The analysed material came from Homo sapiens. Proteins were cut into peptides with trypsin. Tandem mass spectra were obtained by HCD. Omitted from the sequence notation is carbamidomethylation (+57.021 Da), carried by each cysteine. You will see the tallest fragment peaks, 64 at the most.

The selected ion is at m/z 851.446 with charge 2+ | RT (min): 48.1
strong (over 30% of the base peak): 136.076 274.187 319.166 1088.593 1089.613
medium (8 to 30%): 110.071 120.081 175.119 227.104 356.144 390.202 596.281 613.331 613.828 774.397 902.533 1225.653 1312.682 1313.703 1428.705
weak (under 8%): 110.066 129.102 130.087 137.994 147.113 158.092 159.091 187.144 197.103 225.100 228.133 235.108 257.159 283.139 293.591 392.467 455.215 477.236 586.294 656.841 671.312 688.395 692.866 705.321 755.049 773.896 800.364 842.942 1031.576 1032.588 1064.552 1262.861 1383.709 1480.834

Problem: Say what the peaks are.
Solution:
y1	175.119
y2	274.187
y6	688.395
y8	902.533
y9	1031.576
y10	1088.593
y11	1225.653
y11²⁺	613.331
y12	1312.682
y12²⁺	656.841
y13	1383.709
y14²⁺	773.896
b2	319.166
b3	390.202
b4	477.236
b6	671.312
b7	800.364
b13	1428.705
y1-NH3	158.092
y2-NH3	257.159
b5-H2O	596.281
precursor-NH3²⁺	842.942
int(SH-CO)	197.103
int(SH)	225.100
int(YA)	235.108
imm. H	110.071
imm. Y	136.076
y11²⁺ M+1	613.828
y9 M+1	1032.588

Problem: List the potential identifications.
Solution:
* [+42.0106]-LYASHGETISVLDVR	confident

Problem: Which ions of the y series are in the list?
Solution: y1, y2, y6, y8, y9, y10, y11, y12, y13 and y14.

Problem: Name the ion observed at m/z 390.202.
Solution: The peak at m/z 390.202 is b3: the first 3 residues (LYA), charge 1+.

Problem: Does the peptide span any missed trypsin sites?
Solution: Missed sites: 0.